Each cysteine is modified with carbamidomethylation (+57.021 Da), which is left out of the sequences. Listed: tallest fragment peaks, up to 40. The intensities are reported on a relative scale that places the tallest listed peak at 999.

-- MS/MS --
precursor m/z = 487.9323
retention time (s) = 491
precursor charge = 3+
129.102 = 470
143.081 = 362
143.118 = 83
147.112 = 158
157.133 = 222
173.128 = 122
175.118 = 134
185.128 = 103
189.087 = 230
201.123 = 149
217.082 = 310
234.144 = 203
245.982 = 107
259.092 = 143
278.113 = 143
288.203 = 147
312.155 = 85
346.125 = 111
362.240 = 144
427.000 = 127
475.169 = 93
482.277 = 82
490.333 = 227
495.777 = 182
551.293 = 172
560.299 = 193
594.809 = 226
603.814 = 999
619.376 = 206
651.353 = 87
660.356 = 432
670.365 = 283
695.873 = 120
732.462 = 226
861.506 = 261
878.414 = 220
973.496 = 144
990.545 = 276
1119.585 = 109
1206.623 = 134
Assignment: AALSEEELEKKSK (prob. 99%)
Molecular formula: C62H108N16O24
Precursor mass error: +1.9 ppm
Explained intensity: 81%
Bond coverage: 12 of 12
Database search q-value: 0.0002
Protein: Eukaryotic translation initiation factor 4 gamma 1 (EIF4G1, Q04637)
Residues: 1235-1247
Measured neutral mass: 1460.775 Da
Order not shown by the fragments: none
Labelled peaks:
| m/z | ion |
|---|---|
| 147.112 | y1 |
| 234.144 | y2 |
| 362.240 | y3 |
| 490.333 | y4 |
| 619.376 | y5 |
| 732.462 | y6 |
| 861.506 | y7 |
| 990.545 | y8 |
| 495.777 | y8++ |
| 1119.585 | y9 |
| 560.299 | y9++ |
| 1206.623 | y10 |
| 603.814 | y10++ |
| 660.356 | y11++ |
| 695.873 | y12++ |
| 143.081 | b2 |
| 129.102 | y1-H2O |
| 551.293 | y9-H2O++ |
| 594.809 | y10-H2O++ |
| 651.353 | y11-H2O++ |
| 157.133 | int AL-CO |
| 173.128 | int LS-CO |
| 185.128 | int AL |
| 189.087 | int SE-CO |
| 201.123 | int LS |
| 217.082 | int SE |
| 259.092 | int EE |
| 346.125 | int SEE |
| 475.169 | int SEEE |

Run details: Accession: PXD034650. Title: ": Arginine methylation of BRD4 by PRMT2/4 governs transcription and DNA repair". Material from Homo sapiens was analysed. Conditions of this sample: strain: HEK293T; material: Myc-BRD4 immunoprecipitate gel band; genotype: overexpression of Myc-BRD4. Proteolysis was carried out with trypsin. Instrument used: Orbitrap Fusion Lumos. Fragmentation used: HCD.